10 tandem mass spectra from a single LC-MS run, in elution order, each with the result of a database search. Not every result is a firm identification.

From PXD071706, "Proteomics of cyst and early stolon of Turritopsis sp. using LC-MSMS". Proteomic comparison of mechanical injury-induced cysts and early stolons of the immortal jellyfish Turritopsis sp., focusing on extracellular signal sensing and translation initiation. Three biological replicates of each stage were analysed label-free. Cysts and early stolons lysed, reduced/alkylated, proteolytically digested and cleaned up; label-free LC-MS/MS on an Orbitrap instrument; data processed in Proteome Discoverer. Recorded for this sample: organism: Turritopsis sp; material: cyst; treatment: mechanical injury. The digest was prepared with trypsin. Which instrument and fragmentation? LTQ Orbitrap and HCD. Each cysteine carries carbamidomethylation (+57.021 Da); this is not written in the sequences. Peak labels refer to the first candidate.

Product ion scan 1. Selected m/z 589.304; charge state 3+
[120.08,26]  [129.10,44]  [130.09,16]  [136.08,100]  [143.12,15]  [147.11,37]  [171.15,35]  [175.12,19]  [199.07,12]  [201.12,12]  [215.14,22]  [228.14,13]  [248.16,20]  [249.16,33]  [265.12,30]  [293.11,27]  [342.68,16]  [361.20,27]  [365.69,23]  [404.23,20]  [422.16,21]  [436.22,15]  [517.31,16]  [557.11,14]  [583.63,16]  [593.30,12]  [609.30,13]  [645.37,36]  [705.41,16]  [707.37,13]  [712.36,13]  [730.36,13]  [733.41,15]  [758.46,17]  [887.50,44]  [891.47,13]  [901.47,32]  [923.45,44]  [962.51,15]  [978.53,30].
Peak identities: 147.11 is y1 +K | 248.16 is y2 +T | 436.22 is y4 +GM | 707.37 is y7 +TGI | 342.68 is b6 2+ | 609.30 is b11 2+ | 129.10 is y1-H2O | 130.09 is y1-NH3 | 583.63 is p-NH3 3+ | 120.08 is F immonium
Hits:
  E[Dehydrated]EKTITIFDTGIGMTK | very low, 10%
  EE[Dehydrated]KTITIFDTGIGMTK | very low, 10%
  EEKTIT[Dehydrated]IFDTGIGMTK | very low, 5%
  EEKT[Dehydrated]ITIFDTGIGMTK | very low, 5%

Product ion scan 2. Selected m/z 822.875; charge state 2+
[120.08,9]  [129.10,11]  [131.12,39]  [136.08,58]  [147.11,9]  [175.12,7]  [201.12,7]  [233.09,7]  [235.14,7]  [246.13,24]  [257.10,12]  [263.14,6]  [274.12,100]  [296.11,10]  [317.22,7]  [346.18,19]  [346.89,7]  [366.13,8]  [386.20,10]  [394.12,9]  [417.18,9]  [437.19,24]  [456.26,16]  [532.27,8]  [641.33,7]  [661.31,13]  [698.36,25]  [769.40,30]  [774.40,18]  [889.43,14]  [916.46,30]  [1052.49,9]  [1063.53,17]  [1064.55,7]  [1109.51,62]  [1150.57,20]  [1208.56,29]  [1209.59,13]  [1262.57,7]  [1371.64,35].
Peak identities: 147.11 is y1 +K | 386.20 is y3 +E[Dehydrated]Q | 661.31 is y5 +M[Oxidation]Q | 774.40 is y6 +I | 1052.49 is y8 +YD | 1109.51 is y9 +G | 1208.56 is y10 +V | 1371.64 is y11 +Y | 274.12 is b2 +LC | 437.19 is b3 +Y | 129.10 is y1-H2O | 246.13 is a2 | 235.14 is int YV-CO | 263.14 is int YV | 136.08 is Y immonium
Hits:
  LCYVGYDIM[Oxidation]QE[Dehydrated]QK | high, 85%
Modifications: oxidation on M9 and dehydration on E11
Matched intensity: 55%
Cleavages seen: 8 of 12
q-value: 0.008
Order not shown by the fragments: L1-C2, Y6-D7, M9-Q10, E11-Q12

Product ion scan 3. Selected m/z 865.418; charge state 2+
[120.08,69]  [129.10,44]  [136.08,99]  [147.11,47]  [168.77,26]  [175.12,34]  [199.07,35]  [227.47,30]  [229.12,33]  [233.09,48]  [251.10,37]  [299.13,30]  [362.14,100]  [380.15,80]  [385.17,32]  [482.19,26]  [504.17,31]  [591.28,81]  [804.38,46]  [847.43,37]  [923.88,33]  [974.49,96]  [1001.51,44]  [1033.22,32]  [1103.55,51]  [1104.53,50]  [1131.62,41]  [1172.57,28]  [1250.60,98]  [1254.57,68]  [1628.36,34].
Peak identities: 147.11 is y1 +K | 591.28 is y5 | 804.38 is y7 +NV | 974.49 is y9 +GI | 1250.60 is y11 +FE | 251.10 is b2 +YS | 380.15 is b3 +E | 129.10 is y1-H2O | 233.09 is b2-H2O | 362.14 is b3-H2O | 229.12 is int EV | 120.08 is F immonium | 136.08 is Y immonium
Hits:
  YSEVFEGINVTNNDK as its M+1 isotope | very high, 99%
Modifications: none
Matched intensity: 57%
Cleavages seen: 7 of 14
Order not shown by the fragments: Y1-S2, F5-E6, G7-I8, N9-V10, T11-D14

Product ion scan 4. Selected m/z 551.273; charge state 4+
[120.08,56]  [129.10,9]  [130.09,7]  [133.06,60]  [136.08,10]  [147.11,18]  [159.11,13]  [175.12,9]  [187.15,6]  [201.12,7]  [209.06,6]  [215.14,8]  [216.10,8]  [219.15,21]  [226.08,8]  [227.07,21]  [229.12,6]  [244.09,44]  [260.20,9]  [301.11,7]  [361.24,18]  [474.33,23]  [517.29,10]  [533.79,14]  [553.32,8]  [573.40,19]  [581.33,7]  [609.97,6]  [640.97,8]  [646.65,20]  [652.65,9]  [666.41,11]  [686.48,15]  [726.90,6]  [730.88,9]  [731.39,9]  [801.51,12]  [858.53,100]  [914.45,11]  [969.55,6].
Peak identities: 175.12 is y1 +R | 730.88 is y12 2+ | 652.65 is y17 3+ | 219.15 is a2 | 120.08 is F immonium
Hits:
  FVEGGDHGNREDFINNLIR | very low, 25%
  EDSDTSNQEKPEGTAKPQIK | very low, 15%

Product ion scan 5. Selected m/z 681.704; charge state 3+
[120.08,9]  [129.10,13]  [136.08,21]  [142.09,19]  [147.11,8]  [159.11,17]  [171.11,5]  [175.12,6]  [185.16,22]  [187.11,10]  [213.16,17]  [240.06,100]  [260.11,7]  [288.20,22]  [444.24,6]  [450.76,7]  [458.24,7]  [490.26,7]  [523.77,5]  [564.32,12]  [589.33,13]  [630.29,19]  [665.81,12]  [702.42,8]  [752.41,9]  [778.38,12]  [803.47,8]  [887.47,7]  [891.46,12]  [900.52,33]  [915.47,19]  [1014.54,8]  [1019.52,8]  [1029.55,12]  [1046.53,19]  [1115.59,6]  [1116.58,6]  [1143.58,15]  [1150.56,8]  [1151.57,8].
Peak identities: -
Hits: none found

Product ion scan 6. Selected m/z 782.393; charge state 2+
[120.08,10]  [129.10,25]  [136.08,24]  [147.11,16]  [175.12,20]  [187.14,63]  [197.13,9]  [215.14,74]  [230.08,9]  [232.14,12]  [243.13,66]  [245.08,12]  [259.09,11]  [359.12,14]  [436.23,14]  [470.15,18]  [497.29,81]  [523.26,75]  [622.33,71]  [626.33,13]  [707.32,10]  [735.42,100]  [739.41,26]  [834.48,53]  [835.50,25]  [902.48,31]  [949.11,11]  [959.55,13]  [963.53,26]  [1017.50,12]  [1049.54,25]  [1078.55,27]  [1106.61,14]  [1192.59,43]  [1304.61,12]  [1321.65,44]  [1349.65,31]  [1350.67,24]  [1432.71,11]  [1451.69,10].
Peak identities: 175.12 is y1 +R | 232.14 is y2 +G | 436.23 is y4 +GF | 523.26 is y5 +S | 622.33 is y6 +V | 735.42 is y7 +L | 834.48 is y8 +V | 963.53 is y9 +E | 1078.55 is y10 +D | 1192.59 is y11 +N | 1321.65 is y12 +E | 243.13 is b2 +IE | 1304.61 is y12-NH3 | 215.14 is a2 | 230.08 is int ND | 245.08 is int DE | 259.09 is int EE | 359.12 is int END | 120.08 is F immonium
Hits:
  IEENDEVLVSGFGR | very high, 99%
Modifications: none
Matched intensity: 58%
Cleavages seen: 11 of 13
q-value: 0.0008
Order not shown by the fragments: I1-E2, G11-F12

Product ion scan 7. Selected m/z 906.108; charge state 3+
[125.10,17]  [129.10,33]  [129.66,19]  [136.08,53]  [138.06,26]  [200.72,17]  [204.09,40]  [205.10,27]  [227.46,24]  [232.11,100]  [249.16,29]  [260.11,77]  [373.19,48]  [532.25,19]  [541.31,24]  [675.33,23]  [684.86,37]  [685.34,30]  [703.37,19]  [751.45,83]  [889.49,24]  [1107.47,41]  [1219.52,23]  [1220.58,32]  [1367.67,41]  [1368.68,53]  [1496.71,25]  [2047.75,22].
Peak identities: 541.31 is y5 | 751.45 is y7 +PI | 1367.67 is y12 | 1496.71 is y13 +E | 260.11 is b2 +CV | 373.19 is b3 +L | 129.10 is y1-H2O | 675.33 is y12-H2O 2+ | 232.11 is a2 | 1368.68 is y12 isotope
Hits:
  CVLIDESTQATEPECMVPIVHGTK as its M+2 isotope | high, 90%
Modifications: only the fixed ones
Matched intensity: 50%
Cleavages seen: 6 of 23
Order not shown by the fragments: C1-V2, I4-T11, P13-V17, P18-I19, V20-K24

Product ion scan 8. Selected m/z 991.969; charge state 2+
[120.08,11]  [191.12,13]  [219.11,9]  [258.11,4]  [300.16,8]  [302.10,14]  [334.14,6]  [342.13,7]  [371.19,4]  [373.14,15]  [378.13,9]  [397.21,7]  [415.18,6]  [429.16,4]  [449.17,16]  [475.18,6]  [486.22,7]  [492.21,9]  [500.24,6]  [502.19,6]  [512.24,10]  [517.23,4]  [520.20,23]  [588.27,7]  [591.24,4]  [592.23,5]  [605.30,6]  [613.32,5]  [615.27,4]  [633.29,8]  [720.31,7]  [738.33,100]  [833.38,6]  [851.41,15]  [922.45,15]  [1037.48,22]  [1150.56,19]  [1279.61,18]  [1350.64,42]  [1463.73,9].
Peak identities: 512.24 is y4 | 1350.64 is y12 | 1463.73 is y13 +I | 219.11 is b2 +AF | 334.14 is b3 +D | 449.17 is b4 +D | 520.20 is b5 +A | 633.29 is b6 +I | 502.19 is b5-H2O | 615.27 is b6-H2O | 191.12 is a2 | 492.21 is a5 | 605.30 is a6 | 300.16 is int DAI | 302.10 is int DDA | 378.13 is int FDD | 415.18 is int DDAI | 120.08 is F immonium
Hits:
  AFDDAIVE[Dehydrated]LDSLAEDSYK | very low, 15%
  AFDDAIVELDSLAE[Dehydrated]DSYK | very low, 15%
  AFDDAIVELDS[Dehydrated]LAEDSYK | very low, 5%

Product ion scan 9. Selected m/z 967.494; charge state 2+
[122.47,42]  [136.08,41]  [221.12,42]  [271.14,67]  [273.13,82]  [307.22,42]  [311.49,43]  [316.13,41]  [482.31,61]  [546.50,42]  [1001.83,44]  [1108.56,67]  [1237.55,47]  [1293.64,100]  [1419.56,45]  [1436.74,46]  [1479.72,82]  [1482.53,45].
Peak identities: 482.31 is y4 | 1108.56 is y10 | 1293.64 is y12 +NA | 1479.72 is y13 +W | 271.14 is b3 +GVN | 136.08 is Y immonium
Hits:
  GVNALWNAGGFMYAPPIR | high, 90%
Modifications: none
Matched intensity: 43%
Cleavages seen: 5 of 17
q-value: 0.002
Order not shown by the fragments: G1-N3, A4-L5, N7-A8, G9-A14, P15-R18

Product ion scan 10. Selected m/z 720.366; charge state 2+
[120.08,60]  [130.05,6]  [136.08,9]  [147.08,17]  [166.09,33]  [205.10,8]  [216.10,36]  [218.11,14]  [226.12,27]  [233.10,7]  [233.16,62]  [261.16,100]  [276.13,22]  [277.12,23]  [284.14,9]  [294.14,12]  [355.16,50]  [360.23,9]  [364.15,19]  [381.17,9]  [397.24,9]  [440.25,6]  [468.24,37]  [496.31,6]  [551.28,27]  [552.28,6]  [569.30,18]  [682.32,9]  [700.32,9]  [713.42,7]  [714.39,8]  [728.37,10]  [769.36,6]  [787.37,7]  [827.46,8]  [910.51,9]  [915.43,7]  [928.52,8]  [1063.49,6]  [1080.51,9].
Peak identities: 166.09 is y1 +F | 294.14 is y2 +Q | 381.17 is y3 +S | 1080.51 is y9 | 261.16 is b2 +FL | 360.23 is b3 +V | 714.39 is b6 +PQE | 827.46 is b7 +L | 928.52 is b8 +T | 276.13 is y2-H2O | 277.12 is y2-NH3 | 364.15 is y3-NH3 | 1063.49 is y9-NH3 | 910.51 is b8-H2O | 233.16 is a2 | 205.10 is int TM-CO | 216.10 is int SQ | 226.12 is int PQ | 233.10 is int TM | 355.16 is int PQE | 468.24 is int PQEL | 120.08 is F immonium
Hits:
  FLVPQELTMSQF | very high, 99%
Modifications: none
Matched intensity: 76%
Cleavages seen: 8 of 11
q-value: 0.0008
Order not shown by the fragments: F1-L2, P4-E6